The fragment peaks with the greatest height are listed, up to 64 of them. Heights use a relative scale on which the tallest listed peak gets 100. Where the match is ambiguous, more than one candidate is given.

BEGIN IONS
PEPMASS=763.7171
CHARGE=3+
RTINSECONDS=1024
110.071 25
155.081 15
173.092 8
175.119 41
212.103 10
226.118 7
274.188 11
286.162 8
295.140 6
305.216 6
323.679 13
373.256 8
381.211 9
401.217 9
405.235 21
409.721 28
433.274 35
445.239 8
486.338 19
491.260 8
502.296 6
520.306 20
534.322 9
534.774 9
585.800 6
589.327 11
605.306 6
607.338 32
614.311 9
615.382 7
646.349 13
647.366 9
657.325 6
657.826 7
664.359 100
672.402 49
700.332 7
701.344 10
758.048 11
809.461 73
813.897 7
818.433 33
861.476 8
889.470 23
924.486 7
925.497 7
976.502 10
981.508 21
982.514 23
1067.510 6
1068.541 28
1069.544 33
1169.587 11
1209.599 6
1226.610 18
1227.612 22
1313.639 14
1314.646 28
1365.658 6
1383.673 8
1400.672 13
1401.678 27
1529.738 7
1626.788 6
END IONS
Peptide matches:
* (tmtpro)-QSSGPGASSGTSGDHGELVVR: 0.99
Chemical formula: C87[13C]7H154N28[15N]2O36
Calculated monoisotopic mass: 2288.1318 Da
Mass error: -1.0 ppm
Matched intensity: 78%
Backbone bonds with an ion: 19 of 20
Taxon: Homo sapiens
Precursor neutral mass: 2288.129 Da
What each peak is:
ion	m/z
Imm-H	110.071
int GP	155.081
y1+	175.119
int GPG	212.103
int PGA	226.118
y2+	274.188
cleaved tag	305.216
y3+	373.256
y7++	405.235
b1+	433.274
y4+	486.338
y9++	491.260
b2-H2O+	502.296
b2+	520.306
y10++	534.774
b3-H2O+	589.327
b3+	607.338
y5+	615.382
b4-H2O+	646.349
y13++	657.325
y13++ iso1	657.826
b4+	664.359
y6+	672.402
precursor-NH3+++	758.048
y7+	809.461
b6+	818.433
a7+	861.476
b7+	889.470
y8+	924.486
y8+ iso1	925.497
b8+	976.502
y9+	981.508
y9+ iso1	982.514
y10+	1068.541
y10+ iso1	1069.544
y11+	1169.587
y12-NH3+	1209.599
y12+	1226.610
y12+ iso1	1227.612
y13+	1313.639
b13+	1365.658
y14+	1400.672

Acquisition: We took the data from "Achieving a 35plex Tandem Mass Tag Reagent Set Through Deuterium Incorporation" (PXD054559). The specimen is from Homo sapiens. Recorded for this sample: material: cells. The enzyme used for digestion was trypsin. Fragmentation was done with HCD.